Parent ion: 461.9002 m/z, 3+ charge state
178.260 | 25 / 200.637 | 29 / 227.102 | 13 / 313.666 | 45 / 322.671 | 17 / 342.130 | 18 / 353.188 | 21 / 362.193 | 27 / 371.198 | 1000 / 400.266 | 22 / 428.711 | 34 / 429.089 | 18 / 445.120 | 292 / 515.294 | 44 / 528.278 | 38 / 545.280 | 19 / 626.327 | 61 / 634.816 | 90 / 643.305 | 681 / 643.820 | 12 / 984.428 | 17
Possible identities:
1. REIEDPEDRKP, probability 99%
Mass error: -0.2 ppm
Cleavages seen: 6 of 10
Source protein: Calnexin (CANX, P27824)
Residues: 274-284
Observed mass: 1382.679 Da
Fragment ions:
* 371.20 = y(6)(2+)
* 643.31 = b(5)
* 634.82 = b(10)(2+)
* 626.33 = y(5)-H2O
* 313.67 = y(5)-H2O(2+)
* 515.29 = y(4)
* 528.28 = b(4)
* 428.71 = y(7)(2+)
* 200.64 = y(3)(2+)
* 362.19 = y(6)-H2O(2+)
* 400.27 = y(3)
* 342.13 = int(EDP)
* 984.43 = b(8)
* 322.67 = y(5)(2+)
* 227.10 = int(PE)

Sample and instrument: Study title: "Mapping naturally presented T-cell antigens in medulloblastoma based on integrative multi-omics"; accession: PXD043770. Taxonomy: Homo sapiens. Conditions of this sample: material: brain tumor tissue; clinical group: medulloblastoma; extract: HLA class I immunoprecipitation (W6/32). Digestion enzyme: none used. The spectra come from Orbitrap Fusion Lumos, and fragmentation was by CID.